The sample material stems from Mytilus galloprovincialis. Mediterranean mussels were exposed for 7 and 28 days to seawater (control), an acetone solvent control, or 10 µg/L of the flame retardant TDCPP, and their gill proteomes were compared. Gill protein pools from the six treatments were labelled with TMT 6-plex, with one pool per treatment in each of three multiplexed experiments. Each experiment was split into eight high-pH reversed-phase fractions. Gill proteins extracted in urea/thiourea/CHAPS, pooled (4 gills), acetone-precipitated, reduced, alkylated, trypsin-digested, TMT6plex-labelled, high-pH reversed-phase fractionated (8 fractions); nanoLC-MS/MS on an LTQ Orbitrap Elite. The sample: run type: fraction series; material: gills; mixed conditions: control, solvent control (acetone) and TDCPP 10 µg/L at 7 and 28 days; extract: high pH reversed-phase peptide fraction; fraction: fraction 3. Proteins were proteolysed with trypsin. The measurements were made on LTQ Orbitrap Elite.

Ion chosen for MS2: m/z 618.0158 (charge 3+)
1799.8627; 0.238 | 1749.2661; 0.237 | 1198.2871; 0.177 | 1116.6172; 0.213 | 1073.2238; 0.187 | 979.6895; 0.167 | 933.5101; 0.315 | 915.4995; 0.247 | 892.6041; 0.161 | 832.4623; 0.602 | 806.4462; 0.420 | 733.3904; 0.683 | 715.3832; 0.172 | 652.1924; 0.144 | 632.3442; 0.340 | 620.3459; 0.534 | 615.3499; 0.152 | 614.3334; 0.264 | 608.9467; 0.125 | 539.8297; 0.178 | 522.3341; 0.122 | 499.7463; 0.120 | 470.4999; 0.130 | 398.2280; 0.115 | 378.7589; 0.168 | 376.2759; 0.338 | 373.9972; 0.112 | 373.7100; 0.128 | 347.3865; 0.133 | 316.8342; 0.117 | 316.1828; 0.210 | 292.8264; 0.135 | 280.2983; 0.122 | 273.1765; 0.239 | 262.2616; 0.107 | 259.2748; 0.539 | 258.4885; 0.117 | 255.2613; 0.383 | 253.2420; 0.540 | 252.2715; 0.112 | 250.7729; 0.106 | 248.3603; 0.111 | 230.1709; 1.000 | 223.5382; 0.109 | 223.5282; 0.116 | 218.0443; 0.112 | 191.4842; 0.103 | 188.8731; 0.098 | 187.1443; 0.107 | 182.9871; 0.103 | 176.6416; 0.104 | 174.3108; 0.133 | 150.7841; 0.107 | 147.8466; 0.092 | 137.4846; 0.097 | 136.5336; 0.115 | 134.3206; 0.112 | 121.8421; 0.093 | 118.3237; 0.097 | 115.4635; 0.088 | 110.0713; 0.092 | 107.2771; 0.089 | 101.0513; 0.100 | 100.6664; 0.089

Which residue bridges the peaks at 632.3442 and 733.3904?
The step is 101.0462; threonine (T) has residue mass 101.0477 and matches it.

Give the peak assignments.
* 376.28 = y1 +K[+229.1629]
* 620.35 = y3 +ED
* 806.45 = y5 +SV
* 632.34 = b4
* 733.39 = b5 +T
* 832.46 = b6 +V
* 933.51 = b7 +T
* 614.33 = b4-H2O
* 715.38 = b5-H2O
* 915.50 = b7-H2O
* 230.17 = tag ion

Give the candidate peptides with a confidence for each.
[+229.1629]-IDSSTVTLSVEDK[+229.1629]
Confidence: confident, 99%
Could also be: none close